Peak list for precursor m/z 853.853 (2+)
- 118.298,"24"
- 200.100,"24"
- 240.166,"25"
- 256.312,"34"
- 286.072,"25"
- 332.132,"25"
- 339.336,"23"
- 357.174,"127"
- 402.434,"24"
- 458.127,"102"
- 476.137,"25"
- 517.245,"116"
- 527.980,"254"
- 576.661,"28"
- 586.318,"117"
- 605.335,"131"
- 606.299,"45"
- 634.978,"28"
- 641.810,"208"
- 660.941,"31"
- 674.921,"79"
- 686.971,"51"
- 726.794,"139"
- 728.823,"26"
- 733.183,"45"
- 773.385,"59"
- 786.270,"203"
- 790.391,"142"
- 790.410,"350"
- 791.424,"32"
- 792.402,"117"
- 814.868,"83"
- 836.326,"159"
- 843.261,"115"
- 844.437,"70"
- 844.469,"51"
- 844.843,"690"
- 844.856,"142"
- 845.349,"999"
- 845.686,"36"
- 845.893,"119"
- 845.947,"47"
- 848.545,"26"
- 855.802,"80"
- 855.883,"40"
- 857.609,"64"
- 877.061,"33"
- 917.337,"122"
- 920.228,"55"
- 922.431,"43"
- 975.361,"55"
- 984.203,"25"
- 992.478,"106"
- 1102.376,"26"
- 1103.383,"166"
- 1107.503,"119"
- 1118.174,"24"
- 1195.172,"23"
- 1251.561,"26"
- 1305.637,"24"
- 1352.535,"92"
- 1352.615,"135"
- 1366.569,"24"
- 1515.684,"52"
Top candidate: EQVY(+79.97)DAMGEKEEAK (0.90)
Modifications: phosphorylation on Y4; Elemental formula: C68H108N17O30PS; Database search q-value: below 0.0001; Protein match: Nuclear autoantigenic sperm protein (NASP, P49321); Precursor neutral mass: 1705.691 Da; Order not fixed by the main ion series: E1-V3, G8-E9, K10-K14
Peak annotations:
357.17 b3
586.32 y5-H2O
786.27 b6
790.39 y7
844.84 precursor-H2O++
845.35 precursor-NH3++
992.48 y9
1103.38 b9
1107.50 y10

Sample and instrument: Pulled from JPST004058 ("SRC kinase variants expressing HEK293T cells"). Sample origin: Homo sapiens. Digest: trypsin.